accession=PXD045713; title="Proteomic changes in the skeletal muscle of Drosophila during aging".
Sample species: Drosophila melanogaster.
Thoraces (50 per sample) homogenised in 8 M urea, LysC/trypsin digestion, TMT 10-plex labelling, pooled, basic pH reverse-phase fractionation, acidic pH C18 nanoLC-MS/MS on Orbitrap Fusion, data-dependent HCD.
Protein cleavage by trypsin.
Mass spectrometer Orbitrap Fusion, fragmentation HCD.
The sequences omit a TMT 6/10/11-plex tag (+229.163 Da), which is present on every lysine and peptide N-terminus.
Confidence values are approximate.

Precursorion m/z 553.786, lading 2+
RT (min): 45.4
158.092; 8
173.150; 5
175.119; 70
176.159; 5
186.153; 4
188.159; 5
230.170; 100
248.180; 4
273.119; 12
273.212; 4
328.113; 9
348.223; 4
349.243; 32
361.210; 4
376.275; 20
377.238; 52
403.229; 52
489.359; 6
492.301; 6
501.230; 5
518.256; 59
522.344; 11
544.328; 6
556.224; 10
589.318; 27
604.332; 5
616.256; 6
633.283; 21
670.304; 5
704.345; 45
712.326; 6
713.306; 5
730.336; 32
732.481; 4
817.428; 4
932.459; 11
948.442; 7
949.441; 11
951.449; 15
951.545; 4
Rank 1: FPDDLDR, 99%
Molecular formula: C46[13C]4H76N11[15N]O16 | Monoisotopic mass: 1105.5607 Da | Bonds covered: 6 of 6 | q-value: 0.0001 | From protein: Glycogen phosphorylase (Glyp, Q9XTL9) | Position in protein: 419-425 | Species: Drosophila melanogaster | Observed mass: 1105.557 Da
Assigned peaks:
158.092; 8 y1-NH3
173.150; 5 n/a
175.119; 70 y1
176.159; 5 n/a
186.153; 4 n/a
188.159; 5 n/a
230.170; 100 whole tag
248.180; 4 n/a
273.119; 12 y2-NH3
273.212; 4 n/a
328.113; 9 internal PDD
348.223; 4 n/a
349.243; 32 a1
361.210; 4 n/a
376.275; 20 n/a
377.238; 52 b1
403.229; 52 y3
489.359; 6 n/a
492.301; 6 n/a
501.230; 5 y4-NH3
518.256; 59 y4
522.344; 11 n/a
544.328; 6 n/a
556.224; 10 internal PDDLD
589.318; 27 b3
604.332; 5 n/a
616.256; 6 y5-NH3
633.283; 21 y5
670.304; 5 n/a
704.345; 45 b4
712.326; 6 y6-H2O
713.306; 5 y6-NH3
730.336; 32 y6
732.481; 4 n/a
817.428; 4 b5
932.459; 11 b6
948.442; 7 n/a
949.441; 11 n/a
951.449; 15 n/a
951.545; 4 n/a